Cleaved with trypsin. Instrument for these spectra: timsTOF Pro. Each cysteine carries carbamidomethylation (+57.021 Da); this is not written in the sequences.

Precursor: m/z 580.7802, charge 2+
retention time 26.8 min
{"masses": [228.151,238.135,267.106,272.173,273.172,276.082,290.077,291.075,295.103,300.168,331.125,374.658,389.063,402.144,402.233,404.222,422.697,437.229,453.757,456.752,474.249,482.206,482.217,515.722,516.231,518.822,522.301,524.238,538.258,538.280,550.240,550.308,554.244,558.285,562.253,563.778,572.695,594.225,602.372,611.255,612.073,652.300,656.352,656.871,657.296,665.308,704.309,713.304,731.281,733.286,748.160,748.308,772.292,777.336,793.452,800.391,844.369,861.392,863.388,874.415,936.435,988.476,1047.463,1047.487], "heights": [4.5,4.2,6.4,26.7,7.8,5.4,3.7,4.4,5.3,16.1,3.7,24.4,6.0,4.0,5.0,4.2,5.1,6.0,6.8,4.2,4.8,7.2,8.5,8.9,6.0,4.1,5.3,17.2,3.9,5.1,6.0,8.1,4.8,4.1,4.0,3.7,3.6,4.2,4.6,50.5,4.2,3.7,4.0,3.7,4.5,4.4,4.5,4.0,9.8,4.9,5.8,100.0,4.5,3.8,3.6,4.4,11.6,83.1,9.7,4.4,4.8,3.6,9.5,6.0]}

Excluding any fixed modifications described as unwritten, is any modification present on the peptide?
No reportable modification.

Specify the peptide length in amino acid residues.
8 amino acid residues.

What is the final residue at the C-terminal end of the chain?
R, arginine.

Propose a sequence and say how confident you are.
LWIHECFR
Assignment confidence: secure

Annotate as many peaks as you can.
HE internal (267.11); a2 (272.17); EC internal (290.08); b2 (300.17); y5++ (374.66); y6-NH3++ (422.70); y3 (482.22); y7-NH3++ (515.72); y7++ (524.24); b4 (550.31); y4-NH3 (594.23); y4 (611.26); y5-NH3 (731.28); y5 (748.31); y6-NH3 (844.37); y6 (861.39); y7 (1047.49)

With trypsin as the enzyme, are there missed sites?
No.

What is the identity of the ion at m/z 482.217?
The ion y3 gives the peak at m/z 482.217; it corresponds to the last 3 residues (CFR), charge 1+.

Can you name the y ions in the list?
y3, y4, y5, y6 and y7.

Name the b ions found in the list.
b2 and b4.